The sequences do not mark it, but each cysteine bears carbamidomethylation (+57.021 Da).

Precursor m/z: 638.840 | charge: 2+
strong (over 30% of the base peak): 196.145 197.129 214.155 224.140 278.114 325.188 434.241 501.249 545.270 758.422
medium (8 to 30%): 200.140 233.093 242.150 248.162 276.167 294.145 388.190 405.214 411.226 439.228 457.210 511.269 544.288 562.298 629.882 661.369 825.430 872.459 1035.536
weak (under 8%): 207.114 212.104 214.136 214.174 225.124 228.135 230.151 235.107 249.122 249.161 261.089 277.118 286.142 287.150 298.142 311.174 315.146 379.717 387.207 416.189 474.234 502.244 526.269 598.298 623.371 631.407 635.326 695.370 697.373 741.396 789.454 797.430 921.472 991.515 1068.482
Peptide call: QLYNPVQWTK (confidence 0.99)
Matched intensity: 75% | Cleavages seen: 7 of 9 | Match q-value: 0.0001 | Precursor neutral mass: 1275.665 Da | Order not fixed by the main ion series: Q1-L2, T9-K10
Identified fragments:
int(PV)	197.129
a2	214.155
y6	758.422
int(PVQ)	325.188
b2-H2O	224.140
y3	434.241
y4-NH3	545.270
b4-H2O	501.249
int(YN)	278.114
y4	562.298
y2	248.162
y7	872.459
b2	242.150
int(PVQW)	511.269
y8	1035.536
b3	405.214
int(NPVQ)	439.228
b7-H2O	825.430
y4-H2O	544.288
int(VQ-CO)	200.140
b3-NH3	388.190
y5	661.369
int(QW-CO)	287.150
int(VQ)	228.135
int(QW)	315.146
b5-H2O	598.298
int(NPV)	311.174
b6-H2O	697.373
y6-NH3	741.396
b3-H2O	387.207
y6++	379.717
b2-NH3	225.124
int(YNPV)	474.234
int(NP)	212.104
y2-H2O	230.151

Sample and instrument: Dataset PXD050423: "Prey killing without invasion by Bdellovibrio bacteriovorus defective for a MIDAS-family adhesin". Urea denaturation, TCEP reduction, chloroacetamide alkylation, LysC and trypsin digestion, C18 stage-tip desalting; nanoLC (C18, 120 min gradient) on Q Exactive, DDA, HCD. Conditions of this sample: organism: Escherichia coli prey with Bdellovibrio bacteriovorus predator; strain: B. bacteriovorus HD100 Δbd0875 on E. coli S17-1; material: empty bdelloplasts enriched by Percoll gradient; genotype: predator deletion of bd0875 (MIDAS adhesin). Digestion protease: trypsin. These are HCD spectra acquired on Q Exactive.